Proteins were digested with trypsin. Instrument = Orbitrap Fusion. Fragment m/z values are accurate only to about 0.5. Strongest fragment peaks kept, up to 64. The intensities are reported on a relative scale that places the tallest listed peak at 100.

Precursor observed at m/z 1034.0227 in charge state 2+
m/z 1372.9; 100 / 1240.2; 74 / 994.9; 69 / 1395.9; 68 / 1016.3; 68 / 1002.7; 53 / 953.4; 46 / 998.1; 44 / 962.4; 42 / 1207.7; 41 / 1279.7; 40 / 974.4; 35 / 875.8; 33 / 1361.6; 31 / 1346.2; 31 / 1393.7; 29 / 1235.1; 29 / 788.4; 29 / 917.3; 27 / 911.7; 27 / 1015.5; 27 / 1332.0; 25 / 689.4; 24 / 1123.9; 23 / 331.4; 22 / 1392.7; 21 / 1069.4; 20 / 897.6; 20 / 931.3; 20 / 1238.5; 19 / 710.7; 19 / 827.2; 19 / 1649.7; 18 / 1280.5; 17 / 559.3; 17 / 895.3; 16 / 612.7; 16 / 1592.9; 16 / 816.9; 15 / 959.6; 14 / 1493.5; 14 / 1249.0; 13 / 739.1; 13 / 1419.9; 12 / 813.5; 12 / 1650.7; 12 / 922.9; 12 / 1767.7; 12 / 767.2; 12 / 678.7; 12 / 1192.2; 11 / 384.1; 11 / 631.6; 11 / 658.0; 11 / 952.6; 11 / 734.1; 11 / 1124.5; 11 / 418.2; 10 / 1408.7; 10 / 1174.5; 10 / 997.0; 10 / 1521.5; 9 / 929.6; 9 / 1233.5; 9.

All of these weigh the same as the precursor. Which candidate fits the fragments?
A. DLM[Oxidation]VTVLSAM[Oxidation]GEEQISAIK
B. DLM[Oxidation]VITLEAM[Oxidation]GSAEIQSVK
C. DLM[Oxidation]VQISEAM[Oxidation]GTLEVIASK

A. b and y ion matches: 12 for A, 5 for B and 5 for C.

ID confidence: high, 99%
Peaks accounted for: 1279.7 y12 | 974.4 y9 | 788.4 b7 or y7 | 331.4 y3 | 1392.7 y13 | 1649.7 b15 | 1592.9 y15 | 1650.7 b15 isotope | 418.2 y4 | 1408.7 b13 | 1174.5 y11-H2O